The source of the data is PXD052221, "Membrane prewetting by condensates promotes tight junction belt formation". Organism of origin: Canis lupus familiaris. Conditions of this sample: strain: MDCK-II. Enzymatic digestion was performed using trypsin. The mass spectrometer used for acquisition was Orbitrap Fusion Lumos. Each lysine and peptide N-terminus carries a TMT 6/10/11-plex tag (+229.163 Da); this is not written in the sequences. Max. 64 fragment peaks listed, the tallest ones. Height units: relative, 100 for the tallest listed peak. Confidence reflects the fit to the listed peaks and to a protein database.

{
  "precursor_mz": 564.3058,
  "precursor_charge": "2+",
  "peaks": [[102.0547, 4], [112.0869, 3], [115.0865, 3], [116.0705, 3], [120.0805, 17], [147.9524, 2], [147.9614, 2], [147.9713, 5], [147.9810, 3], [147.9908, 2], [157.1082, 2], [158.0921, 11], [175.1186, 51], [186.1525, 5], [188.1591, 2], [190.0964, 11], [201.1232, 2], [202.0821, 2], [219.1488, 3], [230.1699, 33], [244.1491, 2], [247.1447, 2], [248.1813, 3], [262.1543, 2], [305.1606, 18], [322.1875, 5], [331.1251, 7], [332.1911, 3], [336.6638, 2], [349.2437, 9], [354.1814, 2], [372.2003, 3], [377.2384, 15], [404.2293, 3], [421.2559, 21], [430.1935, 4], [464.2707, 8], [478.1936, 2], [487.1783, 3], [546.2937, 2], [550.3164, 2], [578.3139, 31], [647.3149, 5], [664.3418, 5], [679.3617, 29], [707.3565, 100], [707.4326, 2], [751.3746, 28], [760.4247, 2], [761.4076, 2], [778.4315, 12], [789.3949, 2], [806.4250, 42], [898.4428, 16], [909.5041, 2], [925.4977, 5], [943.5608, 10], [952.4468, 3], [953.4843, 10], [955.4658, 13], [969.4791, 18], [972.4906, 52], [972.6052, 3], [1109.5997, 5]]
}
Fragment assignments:
102.0547: immonium E
112.0869: immonium R-NH3
120.0805: immonium F
157.1082: y1-H2O
158.0921: y1-NH3
175.1186: y1
202.0821: int. SN
219.1488: int. VF-CO
230.1699: whole tag
247.1447: int. VF
305.1606: y2-NH3
322.1875: y2
331.1251: int. SNE
349.2437: a1
377.2384: b1
404.2293: y3-NH3
421.2559: y3
430.1935: int. SNEV
464.2707: b2
550.3164: a3
578.3139: b3
647.3149: y5-NH3
664.3418: y5
679.3617: a4
707.3565: b4
751.3746: y6
778.4315: a5
789.3949: b5-NH3
806.4250: b5
925.4977: a6
953.4843: b6
Rank 1: FSNEVFR
Confidence in the match: 99%
Alternatives: n/a
PTMs: only the fixed ones | Theoretical neutral mass: 1126.5974 Da | Precursor error: -0.3 ppm | Matched intensity: 72% | Bond coverage: 6 of 6 | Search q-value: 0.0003 | Measured neutral mass: 1126.597 Da | Residues whose order the peaks leave open: none